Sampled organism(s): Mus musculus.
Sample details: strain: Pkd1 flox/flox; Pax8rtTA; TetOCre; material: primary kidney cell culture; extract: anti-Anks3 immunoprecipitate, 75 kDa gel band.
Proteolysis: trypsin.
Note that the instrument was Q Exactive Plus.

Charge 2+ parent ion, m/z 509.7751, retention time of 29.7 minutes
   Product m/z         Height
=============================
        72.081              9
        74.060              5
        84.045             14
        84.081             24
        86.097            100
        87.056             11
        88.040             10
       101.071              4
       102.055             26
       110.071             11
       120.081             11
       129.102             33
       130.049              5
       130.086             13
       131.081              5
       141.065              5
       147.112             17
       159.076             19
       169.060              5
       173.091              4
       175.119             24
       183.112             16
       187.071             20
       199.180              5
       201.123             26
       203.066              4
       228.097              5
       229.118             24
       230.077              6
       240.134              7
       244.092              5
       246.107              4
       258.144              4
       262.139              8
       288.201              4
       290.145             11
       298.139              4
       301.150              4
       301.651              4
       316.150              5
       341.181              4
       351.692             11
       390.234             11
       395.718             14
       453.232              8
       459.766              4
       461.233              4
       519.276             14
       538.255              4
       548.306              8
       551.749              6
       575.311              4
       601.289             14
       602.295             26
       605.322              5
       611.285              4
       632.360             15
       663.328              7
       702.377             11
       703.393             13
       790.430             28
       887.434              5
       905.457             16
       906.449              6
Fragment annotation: y1 147.112, y2 262.139, y3 390.234, y4 519.276, y5 632.360, y6 703.393, y7 790.430, y7²⁺ 395.718, y8 905.457, y8²⁺ 453.232, b2 229.118, b3 316.150, y1-H2O 129.102, y1-NH3 130.086, b3-H2O 298.139, a2 201.123, internal SA-CO 131.081, internal SA-H2O 141.065, internal SA 159.076, internal DS 203.066, internal EK-H2O 240.134, internal EK 258.144, imm(E-H2O) 84.045, imm(K-NH3) 84.081, imm(L/I) 86.097, imm(D) 88.040, imm(E) 102.055
Candidate sequences:
  LDSALEKDK 99%
Elemental formula: C43H75N11O17 | Share of listed intensity explained: 61% | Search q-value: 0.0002 | Organism: Mus musculus | Precursor neutral mass: 1017.536 Da | Order not shown by the fragments: none